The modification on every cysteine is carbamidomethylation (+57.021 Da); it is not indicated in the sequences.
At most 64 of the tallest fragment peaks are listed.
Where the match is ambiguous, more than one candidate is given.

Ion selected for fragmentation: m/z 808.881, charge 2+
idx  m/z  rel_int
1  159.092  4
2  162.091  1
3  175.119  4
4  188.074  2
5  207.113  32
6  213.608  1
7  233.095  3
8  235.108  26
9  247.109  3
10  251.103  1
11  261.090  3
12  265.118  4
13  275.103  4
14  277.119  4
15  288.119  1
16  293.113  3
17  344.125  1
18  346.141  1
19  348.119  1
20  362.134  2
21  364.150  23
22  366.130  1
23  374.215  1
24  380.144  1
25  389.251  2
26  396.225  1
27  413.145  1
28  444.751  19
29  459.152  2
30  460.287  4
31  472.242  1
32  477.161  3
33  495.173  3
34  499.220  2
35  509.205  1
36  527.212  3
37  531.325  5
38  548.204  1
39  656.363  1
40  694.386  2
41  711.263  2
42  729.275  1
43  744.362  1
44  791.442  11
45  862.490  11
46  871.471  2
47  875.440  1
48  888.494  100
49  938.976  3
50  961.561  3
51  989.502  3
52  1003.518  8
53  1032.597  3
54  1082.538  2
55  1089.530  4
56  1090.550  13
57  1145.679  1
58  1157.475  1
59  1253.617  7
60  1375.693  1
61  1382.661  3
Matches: {"SFEYSDPPYAAK(+86.04)R": "90%"}
Elemental formula: C74H105N17O24 | Explained intensity: 82% | Observed mass: 1615.747 Da | Residues whose order the peaks leave open: S1-F2
What each peak is:
175.119,y1
207.113,a2
235.108,b2
251.103,int YS
265.118,int EY-CO
275.103,int EY-H2O
277.119,int FE
293.113,int EY
346.141,b3-H2O
348.119,int YSD-H2O
362.134,int EYS-H2O
364.150,b3
366.130,int YSD
380.144,int EYS
389.251,y2
396.225,y6 2+
444.751,y7 2+
460.287,y3
495.173,int EYSD
499.220,a4
509.205,b4-H2O
527.212,b4
531.325,y4
694.386,y5
711.263,b6-H2O
729.275,b6
791.442,y6
871.471,y7-NH3
888.494,y7
1003.518,y8
1090.550,y9
1157.475,b10
1253.617,y10
1382.661,y11

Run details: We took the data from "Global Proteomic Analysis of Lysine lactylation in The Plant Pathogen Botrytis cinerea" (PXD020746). Proteome-wide survey of lysine lactylation in the necrotrophic plant pathogen Botrytis cinerea. Mycelial proteins from a pooled set of cultures were digested, lactylated peptides were enriched with a pan anti-lactyllysine antibody and identified by LC-MS/MS; there is no comparison between conditions. The sample: organism: Botrytis cinerea; strain: B05.10; material: mycelium; genotype: wild type; medium: YEPD; extract: anti-lactyllysine enriched tryptic peptides. Cleaved with trypsin. Precursors were fragmented using HCD; instrument: Q Exactive HF.